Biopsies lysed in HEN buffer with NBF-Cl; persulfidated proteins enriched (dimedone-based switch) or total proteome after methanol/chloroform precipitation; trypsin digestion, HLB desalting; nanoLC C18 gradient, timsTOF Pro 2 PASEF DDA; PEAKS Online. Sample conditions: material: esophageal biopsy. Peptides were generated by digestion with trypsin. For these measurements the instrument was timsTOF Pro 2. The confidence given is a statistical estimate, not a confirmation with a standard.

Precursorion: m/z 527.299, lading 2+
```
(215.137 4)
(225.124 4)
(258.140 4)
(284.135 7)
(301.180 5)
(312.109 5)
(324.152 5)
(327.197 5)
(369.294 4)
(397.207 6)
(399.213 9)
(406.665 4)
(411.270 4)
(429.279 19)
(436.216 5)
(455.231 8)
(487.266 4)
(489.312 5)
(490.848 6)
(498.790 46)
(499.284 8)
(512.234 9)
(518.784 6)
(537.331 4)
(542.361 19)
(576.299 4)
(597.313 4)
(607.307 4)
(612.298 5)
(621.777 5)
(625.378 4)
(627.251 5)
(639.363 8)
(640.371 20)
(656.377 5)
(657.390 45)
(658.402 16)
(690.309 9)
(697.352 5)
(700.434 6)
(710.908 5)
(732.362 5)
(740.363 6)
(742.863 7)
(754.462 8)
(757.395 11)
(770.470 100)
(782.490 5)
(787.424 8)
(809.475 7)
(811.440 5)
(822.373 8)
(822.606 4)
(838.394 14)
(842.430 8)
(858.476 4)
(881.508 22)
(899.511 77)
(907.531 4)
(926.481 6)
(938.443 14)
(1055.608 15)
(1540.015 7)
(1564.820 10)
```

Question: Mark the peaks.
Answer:
301.180	y3 +GPK
429.279	y4 +K
542.361	y5 +I
657.390	y6 +D
770.470	y7 +I
899.511	y8 +E
498.790	y9++ +P
397.207	b4
512.234	b5 +D
411.270	y4-H2O
640.371	y6-NH3
881.508	y8-H2O
607.307	b6-H2O
518.784	parent-NH3++

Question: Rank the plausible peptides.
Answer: GPEIDIKGPK, 99%